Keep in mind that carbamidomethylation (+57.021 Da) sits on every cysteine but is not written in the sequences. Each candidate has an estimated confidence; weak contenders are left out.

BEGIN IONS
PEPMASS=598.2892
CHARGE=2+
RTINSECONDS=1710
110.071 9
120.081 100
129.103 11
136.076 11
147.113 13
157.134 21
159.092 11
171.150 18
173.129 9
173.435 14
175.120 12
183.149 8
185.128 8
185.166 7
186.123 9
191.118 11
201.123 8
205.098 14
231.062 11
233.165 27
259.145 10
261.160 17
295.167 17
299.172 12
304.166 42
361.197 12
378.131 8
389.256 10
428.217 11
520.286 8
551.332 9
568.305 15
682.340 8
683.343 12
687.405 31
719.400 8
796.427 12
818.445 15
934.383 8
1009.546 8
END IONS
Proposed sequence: DDFMGGAEIIK, probability 0.80
Measured neutral mass: 1194.564 Da
Ions assigned:
imm F 120.081
y1-H2O 129.103
y1 147.113
b2 231.062
b3 378.131
y7 687.405
y8 818.445

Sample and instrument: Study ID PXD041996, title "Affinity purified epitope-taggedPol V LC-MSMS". The sample was taken from Arabidopsis thaliana. Conditions of this sample: strain: T87 cell line; material: cultured cells; genotype: stably expressing 3xFLAG-10xHis-NRPE1 and GFP; extract: anti-FLAG affinity purified Pol V complex; medium: JPL3 medium. Proteins were proteolysed with trypsin. Recorded with HCD fragmentation (instrument: Q Exactive).